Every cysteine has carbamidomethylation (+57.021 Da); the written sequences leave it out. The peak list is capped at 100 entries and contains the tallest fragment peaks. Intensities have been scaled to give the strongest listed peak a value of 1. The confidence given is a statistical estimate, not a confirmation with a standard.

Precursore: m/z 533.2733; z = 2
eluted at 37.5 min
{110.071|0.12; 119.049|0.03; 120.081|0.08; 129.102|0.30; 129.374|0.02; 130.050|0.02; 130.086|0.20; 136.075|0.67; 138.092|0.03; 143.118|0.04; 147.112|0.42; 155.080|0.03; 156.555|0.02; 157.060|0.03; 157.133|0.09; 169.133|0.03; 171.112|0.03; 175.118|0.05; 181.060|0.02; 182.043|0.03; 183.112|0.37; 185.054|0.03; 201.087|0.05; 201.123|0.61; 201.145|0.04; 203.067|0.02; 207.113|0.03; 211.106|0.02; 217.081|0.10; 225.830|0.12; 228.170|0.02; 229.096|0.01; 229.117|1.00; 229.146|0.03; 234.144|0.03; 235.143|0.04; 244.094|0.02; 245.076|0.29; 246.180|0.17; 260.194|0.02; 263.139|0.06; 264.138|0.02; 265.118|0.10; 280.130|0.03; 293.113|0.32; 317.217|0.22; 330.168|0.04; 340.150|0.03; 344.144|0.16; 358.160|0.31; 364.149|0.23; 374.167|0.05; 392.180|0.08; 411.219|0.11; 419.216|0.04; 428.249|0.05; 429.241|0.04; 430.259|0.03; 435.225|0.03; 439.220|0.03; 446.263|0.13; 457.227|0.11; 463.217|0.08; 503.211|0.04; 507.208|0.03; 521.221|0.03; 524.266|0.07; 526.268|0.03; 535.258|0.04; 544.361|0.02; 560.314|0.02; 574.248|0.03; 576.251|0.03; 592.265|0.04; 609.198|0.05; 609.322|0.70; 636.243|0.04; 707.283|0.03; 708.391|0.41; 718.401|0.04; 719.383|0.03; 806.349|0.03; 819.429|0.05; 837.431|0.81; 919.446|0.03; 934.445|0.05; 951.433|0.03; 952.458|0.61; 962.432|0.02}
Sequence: LN[Deamidated]EVYEAVK 0.99
Mass error: -6.5 ppm | Backbone bonds with an ion: 8 of 8 | Organism: Homo sapiens | Stretches of unproven order: none
Ion assignments:
y1 +K: 147.112
y2 +V: 246.180
y3 +A: 317.217
y4 +E: 446.263
y5 +Y: 609.322
y6 +V: 708.391
y7 +E: 837.431
y7(2+): 419.216
y8 +N[Deamidated]: 952.458
b2 +LN[Deamidated]: 229.117
b3 +E: 358.160
b4 +V: 457.227
b8: 919.446
y1-H2O: 129.102
y1-NH3: 130.086
y2-H2O: 228.170
y4-H2O: 428.249
y7-H2O: 819.429
y8-H2O: 934.445
b2-H2O: 211.106
b3-H2O: 340.150
b4-H2O: 439.220
a2: 201.123
a3: 330.168
p-H2O(2+): 524.266
AV-CO internal: 143.118
AV internal: 171.112
EA internal: 201.087
N[Deamidated]E-CO internal: 217.081
VY-CO internal: 235.143
N[Deamidated]E internal: 245.076
VY internal: 263.139
YE-CO internal: 265.118
YE internal: 293.113
N[Deamidated]EV internal: 344.144
YEA internal: 364.149
EVY-H2O internal: 374.167
EVY internal: 392.180
VYEA internal: 463.217
N[Deamidated]EVY internal: 507.208
EVYE internal: 521.221
Y immonium: 136.075

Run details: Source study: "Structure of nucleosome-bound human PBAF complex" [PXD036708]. Sample organism: Homo sapiens. Recorded for this sample: strain: Expi293F; material: purified recombinant PBAF complex bound to acetylated nucleosome; treatment: DSS cross-linking with ADP-BeF3. Protein digestion was performed with trypsin. Acquired on Q Exactive with HCD.